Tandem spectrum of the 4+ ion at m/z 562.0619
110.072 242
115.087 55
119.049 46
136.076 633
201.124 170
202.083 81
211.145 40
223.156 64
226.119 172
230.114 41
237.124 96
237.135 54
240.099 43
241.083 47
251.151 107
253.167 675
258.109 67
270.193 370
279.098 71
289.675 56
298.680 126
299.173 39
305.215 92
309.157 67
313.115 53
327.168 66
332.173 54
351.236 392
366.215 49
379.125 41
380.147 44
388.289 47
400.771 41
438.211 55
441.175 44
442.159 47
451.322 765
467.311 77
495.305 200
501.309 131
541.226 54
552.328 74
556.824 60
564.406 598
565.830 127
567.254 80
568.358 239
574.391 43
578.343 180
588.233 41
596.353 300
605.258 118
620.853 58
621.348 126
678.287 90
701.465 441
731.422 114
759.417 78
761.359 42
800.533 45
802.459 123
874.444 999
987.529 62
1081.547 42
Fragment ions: b7 = 874.444; y1 = 451.322; b2-NH3 = 253.167; imm Y = 136.076; y2 = 564.406; y3 = 701.465; y3 2+ = 351.236; b2 = 270.193; b5 = 596.353; imm H = 110.072; a5 = 568.358; b4 = 495.305; b5-H2O = 578.343; int PQ = 226.119; y6 2+ = 501.309; y7 2+ = 565.830; b5 2+ = 298.680; y8-NH3 2+ = 621.348; int PQTYD = 605.258; a6 = 731.422; int HL = 251.151; tag ion = 305.215; int SN = 202.083; b6 = 759.417; a4 = 467.311; int YD = 279.098; int PQT-H2O = 309.157; int QE = 258.109; int PQT = 327.168; int HL-CO = 223.156; b8 = 987.529; y7-H2O 2+ = 556.824; y8-H2O 2+ = 620.853; b5-H2O 2+ = 289.675; int SNVH = 438.211; int VH = 237.135; y4 = 800.533; int TYD = 380.147; int QE-H2O = 240.099; y4 2+ = 400.771; int QT = 230.114
Candidate sequences:
#1 LRPQTYDLQESNVHLK(+304.21) (prob. 99%)
PTMs: a TMTpro tag on K16; Elemental formula: C93[13C]7H162N26[15N]2O30; Monoisotopic mass: 2244.2187 Da; Mass error: -0.1 ppm; Share of listed intensity explained: 85%; Bond coverage: 12 of 15; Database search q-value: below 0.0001; Organism: Mus musculus; Neutral mass: 2244.218 Da

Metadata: The origin of the sample is Mus musculus. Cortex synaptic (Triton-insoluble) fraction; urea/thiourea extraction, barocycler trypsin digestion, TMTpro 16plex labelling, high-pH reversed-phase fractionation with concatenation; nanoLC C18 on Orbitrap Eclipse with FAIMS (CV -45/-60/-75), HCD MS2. The sample: strain: Ts65Dn x B6C3F1 offspring; material: cerebral cortex synaptic fraction; extract: Triton-insoluble synaptic fraction. Proteolytic enzyme: trypsin.